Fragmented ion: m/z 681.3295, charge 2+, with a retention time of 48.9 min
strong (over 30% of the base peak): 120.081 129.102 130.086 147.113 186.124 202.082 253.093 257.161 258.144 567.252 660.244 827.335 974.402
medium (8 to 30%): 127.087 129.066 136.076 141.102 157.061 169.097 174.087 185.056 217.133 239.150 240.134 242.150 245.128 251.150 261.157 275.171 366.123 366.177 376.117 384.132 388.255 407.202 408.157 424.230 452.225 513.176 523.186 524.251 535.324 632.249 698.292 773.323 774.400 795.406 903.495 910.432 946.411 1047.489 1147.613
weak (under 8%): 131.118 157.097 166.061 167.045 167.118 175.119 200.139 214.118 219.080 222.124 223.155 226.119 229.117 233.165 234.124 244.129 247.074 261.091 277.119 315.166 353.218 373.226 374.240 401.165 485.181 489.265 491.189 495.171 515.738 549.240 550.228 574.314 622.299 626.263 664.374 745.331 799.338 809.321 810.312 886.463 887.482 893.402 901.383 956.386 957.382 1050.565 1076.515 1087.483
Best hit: SNIHDMEFLQK, 0.99
Modifications: none | Theoretical neutral mass: 1360.6445 Da | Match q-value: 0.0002 | Organism: Treponema denticola | Neutral mass: 1360.644 Da
Assignments:
147.113,y1
275.171,y2
388.255,y3
535.324,y4
795.406,y6
910.432,y7
1047.489,y8
524.251,y8 2+
202.082,b2
315.166,b3
452.225,b4
567.252,b5
698.292,b6
827.335,b7
974.402,b8
1087.483,b9
129.102,y1-H2O
130.086,y1-NH3
257.161,y2-H2O
258.144,y2-NH3
893.402,y7-NH3
515.738,y8-NH3 2+
185.056,b2-NH3
549.240,b5-H2O
550.228,b5-NH3
809.321,b7-H2O
810.312,b7-NH3
956.386,b8-H2O
957.382,b8-NH3
174.087,a2
424.230,a4
799.338,a7
946.411,a8
219.080,DM-CO internal
223.155,IH-CO internal
242.150,LQ internal
247.074,DM internal
251.150,IH internal
253.093,HD internal
261.091,ME internal
277.119,EF internal
366.177,IHD internal
376.117,DME internal
384.132,HDM internal
408.157,MEF internal
513.176,HDME internal
523.186,DMEF internal
120.081,imm. F

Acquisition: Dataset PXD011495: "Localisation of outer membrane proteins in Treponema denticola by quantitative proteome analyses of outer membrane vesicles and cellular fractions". The sample comes from Treponema denticola ATCC 35405. Sample conditions: strain: ATCC 35405. Digestion enzyme: trypsin. Instrument = Q Exactive.